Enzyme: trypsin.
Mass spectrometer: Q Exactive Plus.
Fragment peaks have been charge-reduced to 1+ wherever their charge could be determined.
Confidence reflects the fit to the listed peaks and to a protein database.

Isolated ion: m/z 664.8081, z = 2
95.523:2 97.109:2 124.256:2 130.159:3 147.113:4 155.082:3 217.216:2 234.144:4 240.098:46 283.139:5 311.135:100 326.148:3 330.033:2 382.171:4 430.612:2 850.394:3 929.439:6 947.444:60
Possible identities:
- (-17.03)-QQAAPGGNTSEASK (very likely)
Modified residues: cyclisation to pyroglutamate on the N-terminus | Chemical formula: C53H85N17O23 | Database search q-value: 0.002 | Neutral mass: 1327.602 Da
Interpreted peaks: y1 at 147.113; int. PG at 155.082; y2 at 234.144; b2 at 240.098; a3 at 283.139; b3 at 311.135; int. PGGN at 326.148; b4 at 382.171; y9 at 850.394; y10-H2O at 929.439; y10 at 947.444